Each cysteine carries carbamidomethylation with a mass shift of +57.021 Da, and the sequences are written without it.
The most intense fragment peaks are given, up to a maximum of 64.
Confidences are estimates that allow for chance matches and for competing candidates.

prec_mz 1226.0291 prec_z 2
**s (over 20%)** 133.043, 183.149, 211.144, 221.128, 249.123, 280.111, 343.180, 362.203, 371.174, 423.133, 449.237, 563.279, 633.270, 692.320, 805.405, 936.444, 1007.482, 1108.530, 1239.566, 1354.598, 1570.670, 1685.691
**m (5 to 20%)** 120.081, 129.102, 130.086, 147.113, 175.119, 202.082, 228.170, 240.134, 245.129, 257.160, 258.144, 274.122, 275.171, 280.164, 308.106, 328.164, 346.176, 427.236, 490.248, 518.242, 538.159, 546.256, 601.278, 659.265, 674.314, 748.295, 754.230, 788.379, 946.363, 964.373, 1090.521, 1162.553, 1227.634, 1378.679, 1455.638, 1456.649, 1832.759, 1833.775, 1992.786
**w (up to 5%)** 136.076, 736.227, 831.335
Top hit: TFPLCFDDTDMTAMLENSSQK, probability 0.99
Elemental formula: C103H159N25O38S3
Precursor error: -0.1 ppm
Backbone bonds with an ion: 19 of 20
Residues whose order the peaks leave open: T1-F2
Peak labels: 120.081 [immonium F]; 129.102 [y1-H2O]; 130.086 [y1-NH3]; 133.043 [immonium C(cam)]; 147.113 [y1]; 183.149 [internal PL-CO]; 202.082 [internal NS]; 211.144 [internal PL]; 221.128 [a2]; 245.129 [internal FP]; 249.123 [b2]; 257.160 [y2-H2O]; 258.144 [y2-NH3]; 274.122 [internal LC]; 275.171 [y2]; 280.111 [internal CF-CO]; 308.106 [internal CF]; 328.164 [b3-H2O]; 346.176 [b3]; 362.203 [y3]; 371.174 [internal PLC]; 423.133 [internal CFD]; 449.237 [y4]; 518.242 [internal FPLC]; 538.159 [internal CFDD]; 546.256 [y5-NH3]; 563.279 [y5]; 601.278 [b5-H2O]; 633.270 [internal PLCFD]; 674.314 [y6-H2O]; 692.320 [y6]; 748.295 [internal PLCFDD]; 788.379 [y7-NH3]; 805.405 [y7]; 936.444 [y8]; 1007.482 [y9]; 1090.521 [y10-H2O]; 1108.530 [y10]; 1239.566 [y11]; 1354.598 [y12]; 1455.638 [y13]; 1456.649 [y13 M+1]; 1570.670 [y14]; 1685.691 [y15]; 1832.759 [y16]; 1833.775 [y16 M+1]; 1992.786 [y17]

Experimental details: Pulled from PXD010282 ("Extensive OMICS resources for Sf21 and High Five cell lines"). The study's record names Spodoptera frugiperda and Trichoplusia ni. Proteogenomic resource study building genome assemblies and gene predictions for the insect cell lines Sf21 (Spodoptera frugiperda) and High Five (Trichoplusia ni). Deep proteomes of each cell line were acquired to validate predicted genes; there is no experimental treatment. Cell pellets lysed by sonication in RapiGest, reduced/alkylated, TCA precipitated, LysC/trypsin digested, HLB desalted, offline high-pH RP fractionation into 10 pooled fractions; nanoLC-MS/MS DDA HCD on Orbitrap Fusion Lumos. Experimental condition: strain: Sf21; material: cells; extract: tryptic peptides, high pH reversed-phase prefractionated; method: MaxQuant Andromeda peak list, HCD FTMS. The protease used was trypsin. Fragments with a clear isotope pattern were recalculated as singly charged ions.